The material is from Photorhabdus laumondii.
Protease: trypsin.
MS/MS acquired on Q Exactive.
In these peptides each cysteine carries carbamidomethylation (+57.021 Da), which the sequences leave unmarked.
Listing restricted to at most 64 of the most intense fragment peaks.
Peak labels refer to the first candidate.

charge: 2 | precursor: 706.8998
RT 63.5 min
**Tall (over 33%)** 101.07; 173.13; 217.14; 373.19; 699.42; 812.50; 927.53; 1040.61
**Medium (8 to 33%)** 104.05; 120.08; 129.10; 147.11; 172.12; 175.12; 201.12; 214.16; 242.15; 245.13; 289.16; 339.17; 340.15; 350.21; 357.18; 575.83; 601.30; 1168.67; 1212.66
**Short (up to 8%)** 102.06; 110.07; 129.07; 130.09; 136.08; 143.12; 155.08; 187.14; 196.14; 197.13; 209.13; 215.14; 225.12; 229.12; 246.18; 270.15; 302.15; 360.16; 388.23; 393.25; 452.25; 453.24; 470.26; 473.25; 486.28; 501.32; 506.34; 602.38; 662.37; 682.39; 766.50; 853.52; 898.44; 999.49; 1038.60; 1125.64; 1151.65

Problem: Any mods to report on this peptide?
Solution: None.

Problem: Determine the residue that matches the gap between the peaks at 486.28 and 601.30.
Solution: The residue matching the gap of 115.02 is aspartate (D), residue mass 115.03.

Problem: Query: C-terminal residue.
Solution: Arginine (R)

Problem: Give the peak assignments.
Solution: 101.07 = imm(Q) | 104.05 = imm(M) | 175.12 = y1 | 187.14 = internal TL-CO | 197.13 = internal TL-H2O | 201.12 = internal ID-CO | 214.16 = internal IQ-CO | 215.14 = internal TL | 217.14 = a2 | 229.12 = internal ID | 242.15 = internal IQ | 245.13 = b2 | 289.16 = y2 | 350.21 = y6++ | 357.18 = internal QID | 373.19 = b3 | 388.23 = y3 | 470.26 = internal IQID | 486.28 = b4 | 501.32 = y4 | 575.83 = y10-H2O++ | 601.30 = b5 | 682.39 = y6-NH3 | 699.42 = y6 | 812.50 = y7 | 927.53 = y8 | 1040.61 = y9 | 1151.65 = y10-NH3 | 1168.67 = y10

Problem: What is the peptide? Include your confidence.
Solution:
- MIQIDLPTLVNR (0.99)